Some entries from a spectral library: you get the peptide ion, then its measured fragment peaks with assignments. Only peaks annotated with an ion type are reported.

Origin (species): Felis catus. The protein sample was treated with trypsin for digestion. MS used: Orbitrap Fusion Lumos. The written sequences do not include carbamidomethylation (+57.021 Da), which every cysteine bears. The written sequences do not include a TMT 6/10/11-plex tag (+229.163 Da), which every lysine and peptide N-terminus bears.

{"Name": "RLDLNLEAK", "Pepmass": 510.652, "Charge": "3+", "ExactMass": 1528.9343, "mzs": [230.170,307.695,376.276,412.744,421.259,447.312,477.804,504.646,542.320,576.357,597.354,689.441,824.482,841.509,916.566,954.594], "intensities": [90,100,97,14,40,45,16,14,35,47,26,15,24,17,19,15], "ann": ["intact tag","b3 2+","y1","b5-NH3 2+","b5 2+","y2","b6 2+","precursor-H2O 3+","b7 2+","y3","b3-NH3","y4","b5-NH3","b5","y6","b6"]}
Estimated probability: 0.99